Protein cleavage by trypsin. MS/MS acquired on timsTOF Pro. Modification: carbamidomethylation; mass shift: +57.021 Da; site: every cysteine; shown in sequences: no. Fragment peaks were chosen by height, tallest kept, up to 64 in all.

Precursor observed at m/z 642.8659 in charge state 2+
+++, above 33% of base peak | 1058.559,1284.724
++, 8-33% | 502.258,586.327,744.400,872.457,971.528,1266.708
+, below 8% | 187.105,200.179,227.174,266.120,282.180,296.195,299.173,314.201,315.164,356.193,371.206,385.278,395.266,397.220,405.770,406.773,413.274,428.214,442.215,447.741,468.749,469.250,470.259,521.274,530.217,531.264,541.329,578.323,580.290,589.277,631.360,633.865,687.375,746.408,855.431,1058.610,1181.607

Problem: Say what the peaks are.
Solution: int. SV at 187.105, b2 at 227.174, b3-H2O at 296.195, int. SVQ at 315.164, int. QGGK at 371.206, a4 at 385.278, b4-H2O at 395.266, b4 at 413.274, y8-NH3++ at 428.214, y4 at 502.258, y10-NH3++ at 521.274, b5 at 541.329, y11++ at 586.327, precursor-H2O++ at 633.865, y6 at 687.375, y7 at 744.400, y8-NH3 at 855.431, y8 at 872.457, y9 at 971.528, y10 at 1058.559, precursor at 1284.724

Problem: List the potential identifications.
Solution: IISVQGGKPTER
Estimated probability: 99%

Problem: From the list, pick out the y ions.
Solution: y4, y6, y7, y8, y9, y10 and y11.

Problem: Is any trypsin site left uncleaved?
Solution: No, none.